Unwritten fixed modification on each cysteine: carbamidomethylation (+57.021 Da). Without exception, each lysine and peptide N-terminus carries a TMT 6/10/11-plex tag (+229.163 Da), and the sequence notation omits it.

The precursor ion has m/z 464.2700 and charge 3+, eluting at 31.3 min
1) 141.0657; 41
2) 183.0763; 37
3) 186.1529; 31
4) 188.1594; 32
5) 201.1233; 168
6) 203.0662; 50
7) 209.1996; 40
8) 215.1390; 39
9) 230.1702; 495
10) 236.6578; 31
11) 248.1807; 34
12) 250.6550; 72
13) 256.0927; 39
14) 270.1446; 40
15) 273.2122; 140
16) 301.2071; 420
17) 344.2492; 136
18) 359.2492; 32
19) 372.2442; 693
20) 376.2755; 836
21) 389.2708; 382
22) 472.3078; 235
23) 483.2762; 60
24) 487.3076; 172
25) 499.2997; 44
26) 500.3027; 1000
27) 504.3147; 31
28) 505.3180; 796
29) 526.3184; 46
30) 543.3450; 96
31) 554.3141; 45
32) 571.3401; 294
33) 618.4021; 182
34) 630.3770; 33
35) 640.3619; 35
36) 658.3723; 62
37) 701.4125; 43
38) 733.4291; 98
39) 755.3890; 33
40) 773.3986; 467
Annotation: 376.2755 is y(1) +K; 505.3180 is y(2) +E; 618.4021 is y(3) +L; 733.4291 is y(4) +D; 301.2071 is b(1) +A; 372.2442 is b(2) +A; 500.3027 is b(3) +Q; 571.3401 is b(4) +A; 658.3723 is b(5) +S; 773.3986 is b(6) +D; 359.2492 is y(1)-NH3; 487.3076 is y(2)-H2O; 483.2762 is b(3)-NH3; 554.3141 is b(4)-NH3; 640.3619 is b(5)-H2O; 755.3890 is b(6)-H2O; 273.2122 is a(1); 344.2492 is a(2); 472.3078 is a(3); 543.3450 is a(4); 630.3770 is a(5); 203.0662 is internal SD; 230.1702 is whole tag
Match: AAQASDLEK
Confidence: high
Runners-up: none
PTMs: only the fixed ones
Molecular formula: C54[13C]8H105N13[15N]2O20
Error: +0.9 ppm
Explained intensity: 85%
Source protein: Transaldolase (TALDO1, P37837)
Residues: 278-286

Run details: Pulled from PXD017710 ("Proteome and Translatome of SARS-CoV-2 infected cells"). Sample origin: Homo sapiens. Digestion was done with trypsin. Acquisition: HCD on Q Exactive HF.